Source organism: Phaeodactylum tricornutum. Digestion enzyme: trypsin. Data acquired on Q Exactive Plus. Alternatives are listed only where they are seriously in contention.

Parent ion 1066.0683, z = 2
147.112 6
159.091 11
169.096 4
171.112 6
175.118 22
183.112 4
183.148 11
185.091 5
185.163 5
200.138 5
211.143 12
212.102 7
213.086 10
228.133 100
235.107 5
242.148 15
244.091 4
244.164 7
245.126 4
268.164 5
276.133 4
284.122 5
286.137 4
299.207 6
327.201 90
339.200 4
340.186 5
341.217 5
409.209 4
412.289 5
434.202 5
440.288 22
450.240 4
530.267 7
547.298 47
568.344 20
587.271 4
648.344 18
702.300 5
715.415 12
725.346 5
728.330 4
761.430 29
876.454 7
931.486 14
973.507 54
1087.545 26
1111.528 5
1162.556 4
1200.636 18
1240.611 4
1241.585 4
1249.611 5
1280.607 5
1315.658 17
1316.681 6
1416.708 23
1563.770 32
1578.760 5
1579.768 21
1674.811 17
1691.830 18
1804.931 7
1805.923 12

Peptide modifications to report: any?
Yes, the peptide bears carbamidomethylation on the N-terminus.

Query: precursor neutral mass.
Multiplying (m/z − 1.00728) by 2 gives a neutral mass of 2130.122 Da.

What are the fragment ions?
[(175.118, "y(1)"), (450.240, "y(3)"), (547.298, "y(4)"), (648.344, "y(5)"), (761.430, "y(6)"), (876.454, "y(7)"), (973.507, "y(8)"), (1087.545, "y(9)"), (1200.636, "y(10)"), (1315.658, "y(11)"), (1416.708, "y(12)"), (1563.770, "y(13)"), (1691.830, "y(14)"), (1804.931, "y(15)"), (171.112, "b(1)"), (228.133, "b(2)"), (327.201, "b(3)"), (440.288, "b(4)"), (568.344, "b(5)"), (715.415, "b(6)"), (931.486, "b(8)"), (530.267, "y(4)-NH3"), (1674.811, "y(14)-NH3"), (200.138, "a(2)"), (299.207, "a(3)"), (412.289, "a(4)"), (185.091, "internal PD-CO"), (212.102, "internal NP"), (213.086, "internal PD"), (242.148, "internal IQ"), (245.126, "internal PF"), (276.133, "internal QF"), (341.217, "internal VIQ"), (1805.923, "y(15)+i")]

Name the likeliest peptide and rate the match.
[Carbamidomethyl]-LGVIQFTDLNPDLTPFQR, probability 90%

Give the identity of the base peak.
The ion at m/z 228.133 is b(2), corresponding to the first 2 residues (LG), charge 1+.

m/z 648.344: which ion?
m/z 648.344 is y(5): the last 5 residues (TPFQR), charge 1+.

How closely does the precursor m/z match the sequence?
The error is +5.2 ppm relative to the theoretical m/z of 1066.0628.

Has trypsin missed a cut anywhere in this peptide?
No missed sites.